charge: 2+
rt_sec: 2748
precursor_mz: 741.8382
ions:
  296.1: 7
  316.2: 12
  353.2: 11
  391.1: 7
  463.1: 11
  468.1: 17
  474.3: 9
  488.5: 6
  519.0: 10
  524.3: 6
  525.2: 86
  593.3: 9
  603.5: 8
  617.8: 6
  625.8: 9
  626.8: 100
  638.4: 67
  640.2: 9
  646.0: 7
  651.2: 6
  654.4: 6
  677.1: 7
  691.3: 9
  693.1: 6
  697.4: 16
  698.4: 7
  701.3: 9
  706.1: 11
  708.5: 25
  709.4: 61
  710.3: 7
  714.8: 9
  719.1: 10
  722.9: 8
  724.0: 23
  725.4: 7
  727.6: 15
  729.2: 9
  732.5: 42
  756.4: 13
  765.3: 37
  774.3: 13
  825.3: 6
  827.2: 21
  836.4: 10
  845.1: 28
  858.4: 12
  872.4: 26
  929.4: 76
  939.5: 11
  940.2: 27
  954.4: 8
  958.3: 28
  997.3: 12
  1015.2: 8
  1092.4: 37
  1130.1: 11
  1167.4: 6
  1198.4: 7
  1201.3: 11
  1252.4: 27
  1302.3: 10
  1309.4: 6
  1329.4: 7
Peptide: TEC(+57.02)YGYALGDATR(+6.02), probability 99%
Modified residues: carbamidomethylation on C3 and a heavy SILAC label on R13
Monoisotopic mass: 1481.6552 Da
Cleavages seen: 11 of 12
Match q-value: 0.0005
Source protein: Serine/threonine-protein phosphatase 5 (Ppp5c, Q60676)
Position in protein: 75-87
Taxon: Mus musculus
Residues whose order the peaks leave open: T1-E2
Peak annotations: [(353.2, "y3"), (391.1, "b3"), (468.1, "y4"), (525.2, "y5"), (593.3, "b5-H2O"), (617.8, "y11-H2O 2+"), (626.8, "y11 2+"), (638.4, "y6"), (691.3, "y12 2+ or y7-H2O"), (709.4, "y7"), (710.3, "y7 isotope"), (732.5, "precursor-H2O 2+"), (774.3, "b6"), (827.2, "b7-H2O"), (845.1, "b7"), (872.4, "y8"), (929.4, "y9"), (940.2, "b8-H2O"), (958.3, "b8"), (997.3, "b9-H2O"), (1015.2, "b9"), (1092.4, "y10"), (1201.3, "b11"), (1252.4, "y11"), (1302.3, "b12")]

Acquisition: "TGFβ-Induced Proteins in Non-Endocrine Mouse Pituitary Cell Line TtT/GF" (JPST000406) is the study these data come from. Origin (species): Mus musculus. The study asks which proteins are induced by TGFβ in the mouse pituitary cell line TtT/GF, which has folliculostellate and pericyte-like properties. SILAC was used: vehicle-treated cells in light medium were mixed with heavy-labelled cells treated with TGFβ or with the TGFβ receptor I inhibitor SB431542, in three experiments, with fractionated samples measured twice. Sample details: strain: TtT/GF; material: cultured cells; silac mix: vehicle (light) and SB431542 TGFβ receptor I inhibitor (heavy); fraction: fraction 2. Enzyme: trypsin. Run on LTQ Orbitrap. Fragment masses are of low resolution, good to about 0.5 m/z.